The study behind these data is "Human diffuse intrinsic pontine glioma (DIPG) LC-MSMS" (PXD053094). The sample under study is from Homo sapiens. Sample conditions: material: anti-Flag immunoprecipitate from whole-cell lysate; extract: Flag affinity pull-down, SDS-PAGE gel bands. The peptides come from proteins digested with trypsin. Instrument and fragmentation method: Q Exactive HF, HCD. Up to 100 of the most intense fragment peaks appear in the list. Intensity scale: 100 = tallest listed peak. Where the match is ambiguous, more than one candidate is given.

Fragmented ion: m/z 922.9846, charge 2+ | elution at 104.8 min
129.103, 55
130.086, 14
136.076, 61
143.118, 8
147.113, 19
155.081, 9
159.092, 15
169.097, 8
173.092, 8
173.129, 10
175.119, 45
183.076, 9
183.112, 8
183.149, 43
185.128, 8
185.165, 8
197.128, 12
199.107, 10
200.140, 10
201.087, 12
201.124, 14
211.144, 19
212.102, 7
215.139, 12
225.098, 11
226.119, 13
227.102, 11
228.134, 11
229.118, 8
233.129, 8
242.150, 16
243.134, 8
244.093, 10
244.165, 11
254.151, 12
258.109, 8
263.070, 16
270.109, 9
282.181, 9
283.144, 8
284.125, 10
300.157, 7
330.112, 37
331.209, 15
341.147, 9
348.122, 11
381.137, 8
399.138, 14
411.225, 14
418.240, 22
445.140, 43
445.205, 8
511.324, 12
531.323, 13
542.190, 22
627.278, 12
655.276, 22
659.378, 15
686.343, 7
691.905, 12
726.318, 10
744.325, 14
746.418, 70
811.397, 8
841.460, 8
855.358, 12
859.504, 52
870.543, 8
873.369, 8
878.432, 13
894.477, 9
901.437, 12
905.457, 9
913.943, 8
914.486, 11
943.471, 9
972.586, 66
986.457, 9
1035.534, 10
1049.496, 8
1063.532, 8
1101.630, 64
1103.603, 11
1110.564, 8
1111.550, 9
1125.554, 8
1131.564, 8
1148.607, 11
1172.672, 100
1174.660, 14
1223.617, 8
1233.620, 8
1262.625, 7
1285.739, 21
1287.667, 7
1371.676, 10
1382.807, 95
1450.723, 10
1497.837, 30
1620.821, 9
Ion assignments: y1 +R (175.119); y3 +GV (331.209); y4 +S (418.240); y5 +L (531.323); y6 +Q (659.378); y7 +S (746.418); y8 +L (859.504); y9 +L (972.586); y10 +E (1101.630); y11 +A (1172.672); y12 +I (1285.739); y13 +P (1382.807); y13^2+ (691.905); y14 +D (1497.837); b2 +EA (201.087); b3 +M[Oxidation] (348.122); b7 (744.325); b8 +E (873.369); b9 +L (986.457); b2-H2O (183.076); b3-CH4SO (284.125); b3-H2O (330.112); b4-H2O (445.140); b5-H2O (542.190); b6-H2O (655.276); b7-H2O (726.318); b8-H2O (855.358); b10-CH4SO (1035.534); a2 (173.092); int LS-CO (173.129); int LS-H2O (183.112); int PI-CO (183.149); int IA (185.128); int LS (201.124); int PI (211.144); int EL-CO (215.139); int QL (242.150); int EL (243.134); int M[Oxidation]D (263.070); int PIA (282.181); int PIAE (411.225)
Call: EAM[Oxidation]DPIAELLSQLSGVR [90%]
Modifications: oxidation on M3
Intensity explained: 61%
Source protein: E3 ubiquitin-protein ligase KCMF1 (KCMF1, Q9P0J7)
Position in protein: 194-210
Taxon: Homo sapiens
Neutral mass: 1843.955 Da
Order taken from the database: E1-A2, G15-V16